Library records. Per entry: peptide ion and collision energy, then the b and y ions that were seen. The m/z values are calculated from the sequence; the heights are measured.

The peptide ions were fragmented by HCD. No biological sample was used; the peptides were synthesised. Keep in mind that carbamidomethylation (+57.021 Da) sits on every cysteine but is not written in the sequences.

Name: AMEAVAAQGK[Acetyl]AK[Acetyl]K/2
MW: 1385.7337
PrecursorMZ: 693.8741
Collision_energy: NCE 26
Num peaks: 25
203.085 200 b2
317.218 170 y2
332.127 240 b3
388.255 150 y3
403.165 410 b4
443.261 20 y8^2
492.795 30 y9^2
502.233 270 b5
528.314 10 y10^2
558.361 60 y4
573.270 200 b6
592.835 50 y11^2
615.382 400 y5
644.307 130 b7
658.356 10 y12^2
743.441 260 y6
772.366 70 b8
814.478 589 y7
829.387 20 b9
885.515 999 y8
984.584 270 y9
999.493 60 b10
1055.621 150 y10
1070.530 80 b11
1184.663 90 y11

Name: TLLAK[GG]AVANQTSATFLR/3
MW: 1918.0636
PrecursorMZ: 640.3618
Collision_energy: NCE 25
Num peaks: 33
175.119 60 y1
215.139 909 b2
288.203 40 y2
328.223 230 b3
398.222 30 y7^2
399.260 80 b4
435.271 100 y3
462.251 40 y8^2
498.795 40 b9^2
519.272 70 y9^2
536.319 190 y4
554.791 40 y10^2
562.825 70 b10^2
604.325 40 y11^2
607.356 230 y5
613.349 60 b11^2
639.844 40 y12^2
641.398 100 b5
694.388 639 y6
712.435 70 b6
760.913 310 y13^2
795.436 599 y7
796.431 729 y14^2
811.504 100 b7
852.973 999 y15^2
882.541 100 b8
923.495 130 y8
996.584 30 b9
1037.537 110 y9
1108.575 180 y10
1124.642 20 b10
1207.643 80 y11
1278.680 110 y12

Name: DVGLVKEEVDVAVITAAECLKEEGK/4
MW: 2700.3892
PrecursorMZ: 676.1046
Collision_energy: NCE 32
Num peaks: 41
147.113 70 y1
204.134 210 y2
215.103 420 b2
272.124 230 b3
333.177 90 y3
385.208 240 b4
450.231 40 y12^3
462.219 100 y4
484.277 100 b5
485.266 130 b9^2
496.740 50 y8^2
532.258 200 y9^2
542.780 170 b10^2
567.777 450 y10^2
590.314 120 y5
592.314 150 b11^2
618.300 999 y11^2
627.832 130 b12^2
674.842 769 y12^2
703.398 70 y6
724.377 430 y13^2
740.047 80 y20^3
741.414 40 b7
759.895 320 y14^2
773.070 50 y21^3
809.429 50 y15^2
829.772 310 y23^3
863.429 170 y7
866.943 70 y16^2
870.457 420 b8
969.525 180 b9
992.472 220 y8
1045.520 80 y19^2
1063.509 260 y9
1084.552 719 b10
1134.546 250 y10
1183.620 70 b11
1235.594 310 y11
1254.658 140 b12
1348.678 110 y12
1353.726 60 b13

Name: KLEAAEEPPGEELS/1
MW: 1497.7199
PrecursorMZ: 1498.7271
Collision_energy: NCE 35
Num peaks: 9
242.186 10 b2
371.229 30 b3
442.266 30 b4
513.303 40 b5
631.293 100 y6
642.346 70 b6
728.346 999 y7
771.388 150 b7
868.441 30 b8

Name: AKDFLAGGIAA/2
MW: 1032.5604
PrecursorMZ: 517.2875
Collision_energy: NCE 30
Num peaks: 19
161.092 999 y2
200.139 120 b2
274.176 30 y3
315.166 70 b3
331.198 10 y4
352.192 10 b7^2
380.703 50 b8^2
388.219 30 y5
437.245 40 b9^2
459.256 100 y6
462.235 60 b4
472.764 30 b10^2
572.340 20 y7
575.319 160 b5
646.356 220 b6
703.377 50 b7
760.399 959 b8
873.483 879 b9
944.520 130 b10

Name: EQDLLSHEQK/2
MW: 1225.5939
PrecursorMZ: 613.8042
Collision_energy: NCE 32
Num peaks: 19
147.113 170 y1
258.108 170 b2
275.171 170 y2
371.198 40 y6^2
373.135 160 b3
404.214 120 y3
427.740 100 y7^2
485.254 100 y8^2
486.219 80 b4
541.273 300 y4
549.283 80 y9^2
599.304 20 b5
628.305 999 y5
741.389 669 y6
823.394 70 b7
854.473 280 y7
952.437 110 b8
969.500 769 y8
1080.496 80 b9

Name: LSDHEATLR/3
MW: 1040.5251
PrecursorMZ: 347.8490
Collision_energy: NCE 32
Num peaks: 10
175.119 330 y1
201.123 20 b2
288.203 70 y2
363.698 569 y6^2
389.251 170 y3
421.212 80 y7^2
460.288 719 y4
464.728 150 y8^2
589.330 999 y5
726.389 160 y6

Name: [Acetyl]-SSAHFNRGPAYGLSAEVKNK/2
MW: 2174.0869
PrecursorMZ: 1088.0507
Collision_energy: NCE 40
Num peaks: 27
147.113 90 y1
217.082 40 b2
261.156 699 y2
288.119 260 b3
389.251 270 y3
425.178 829 b4
488.319 130 y4
534.255 440 b10^2
572.246 260 b5
615.786 290 b11^2
617.362 30 y5
644.297 999 b12^2
686.289 170 b6
700.839 310 b13^2
744.355 230 b14^2
775.431 40 y7
779.873 40 b15^2
842.390 210 b7
844.395 110 b16^2
899.412 130 b8
996.465 20 b9
1067.502 160 b10
1230.565 100 b11
1287.587 150 b12
1400.671 90 b13
1558.740 50 b15
1687.782 140 b16

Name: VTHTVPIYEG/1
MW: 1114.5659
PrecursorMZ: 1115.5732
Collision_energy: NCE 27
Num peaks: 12
338.182 192 b3
368.145 96 y3
439.230 602 b4
538.298 999 b5
578.282 575 y5
635.351 41 b6
677.350 137 y6
748.435 137 b7
778.398 27 y7
911.499 123 b8
915.457 123 y8
1040.541 164 b9

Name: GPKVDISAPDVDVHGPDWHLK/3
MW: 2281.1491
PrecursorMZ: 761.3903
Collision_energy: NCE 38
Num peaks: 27
147.113 250 y1
155.081 759 b2
260.197 420 y2
283.176 759 b3
382.245 869 b4
397.256 360 y3
398.211 50 y6^2
495.251 310 y8^2
497.272 340 b5
583.335 549 y4
610.356 200 b6
651.833 30 y11^2
697.388 110 b7
698.362 50 y5
757.873 190 y13^2
768.425 310 b8
793.392 40 y14^2
795.415 330 y6
852.436 999 y7
980.505 130 b10
989.495 529 y8
1079.573 30 b11
1088.564 230 y9
1194.600 150 b12
1203.591 210 y10
1302.659 40 y11
1514.739 180 y13